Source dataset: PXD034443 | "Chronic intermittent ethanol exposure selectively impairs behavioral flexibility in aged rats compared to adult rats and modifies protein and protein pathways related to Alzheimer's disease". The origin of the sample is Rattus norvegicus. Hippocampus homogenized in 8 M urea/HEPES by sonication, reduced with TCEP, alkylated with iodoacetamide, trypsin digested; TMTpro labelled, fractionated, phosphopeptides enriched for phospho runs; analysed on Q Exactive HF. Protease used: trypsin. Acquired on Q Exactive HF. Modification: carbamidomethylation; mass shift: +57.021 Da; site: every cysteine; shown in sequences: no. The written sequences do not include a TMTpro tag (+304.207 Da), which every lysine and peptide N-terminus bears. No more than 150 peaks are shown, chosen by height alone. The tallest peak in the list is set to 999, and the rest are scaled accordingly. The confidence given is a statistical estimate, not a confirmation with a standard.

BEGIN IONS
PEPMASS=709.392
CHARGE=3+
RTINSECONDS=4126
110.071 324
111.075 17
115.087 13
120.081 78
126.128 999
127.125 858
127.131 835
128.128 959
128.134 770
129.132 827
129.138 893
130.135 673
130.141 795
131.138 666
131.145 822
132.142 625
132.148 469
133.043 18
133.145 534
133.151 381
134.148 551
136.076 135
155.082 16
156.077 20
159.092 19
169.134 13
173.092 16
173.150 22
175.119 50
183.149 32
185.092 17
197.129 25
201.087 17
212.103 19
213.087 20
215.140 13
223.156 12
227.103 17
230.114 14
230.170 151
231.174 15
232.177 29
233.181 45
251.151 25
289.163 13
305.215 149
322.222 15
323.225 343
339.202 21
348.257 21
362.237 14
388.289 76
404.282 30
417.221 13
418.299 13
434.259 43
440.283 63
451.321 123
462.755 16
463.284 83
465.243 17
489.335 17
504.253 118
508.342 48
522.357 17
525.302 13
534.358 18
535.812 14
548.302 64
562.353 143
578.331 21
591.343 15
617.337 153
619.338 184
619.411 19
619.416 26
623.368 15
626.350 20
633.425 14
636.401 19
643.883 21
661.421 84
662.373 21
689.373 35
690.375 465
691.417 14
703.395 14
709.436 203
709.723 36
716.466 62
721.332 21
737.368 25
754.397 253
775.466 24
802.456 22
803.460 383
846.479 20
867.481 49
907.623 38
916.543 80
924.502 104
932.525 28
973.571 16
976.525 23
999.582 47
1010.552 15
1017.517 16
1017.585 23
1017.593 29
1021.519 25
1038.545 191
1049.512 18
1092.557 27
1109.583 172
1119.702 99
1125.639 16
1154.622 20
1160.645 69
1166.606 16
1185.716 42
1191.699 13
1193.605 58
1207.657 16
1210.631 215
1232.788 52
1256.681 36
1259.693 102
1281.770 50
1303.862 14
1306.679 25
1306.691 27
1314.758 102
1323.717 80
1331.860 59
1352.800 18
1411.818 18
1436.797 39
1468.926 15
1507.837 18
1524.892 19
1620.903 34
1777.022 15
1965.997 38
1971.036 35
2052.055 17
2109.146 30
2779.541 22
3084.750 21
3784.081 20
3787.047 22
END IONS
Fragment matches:
mz,ion
126.128,reporter ion
128.128,reporter ion
129.138,reporter ion
127.125,reporter ion
127.131,reporter ion
129.132,reporter ion
131.145,reporter ion
130.141,reporter ion
128.134,reporter ion
130.135,reporter ion
131.138,reporter ion
132.142,reporter ion
134.148,reporter ion
133.145,reporter ion
132.148,reporter ion
690.375,b4
803.460,b5
133.151,reporter ion
110.071,Imm-H
754.397,y6
1210.631,y11
1038.545,y9
619.338,b3
1109.583,y10
617.337,y5
305.215,tag ion
504.253,y4
924.502,y8
1259.693,b10
916.543,b6
1323.717,y12
548.302,b2
1193.605,y11-NH3
175.119,y1
867.481,y7
999.582,b7-H2O
434.259,b1
1436.797,y13
1017.593,b7
1306.691,y12-NH3
1092.557,y10-NH3
251.151,internal LH
737.368,y6-NH3
1021.519,y9-NH3
197.129,internal LT-H2O
775.466,a5
976.525,b16 2+
846.479,b14-H2O 2+
1507.837,y14
111.075,Imm-H 13C
155.082,internal TA-H2O
173.092,internal TA
462.755,y8 2+
591.343,a3
703.395,p-H2O 3+
417.221,y3
289.163,y2
215.140,internal LT
223.156,internal LH-CO
ID: ENAALLTANGLHLSQNR
ID confidence: almost certain
Theoretical neutral mass: 2125.1565 Da
Explained intensity: 81%
Measured neutral mass: 2125.154 Da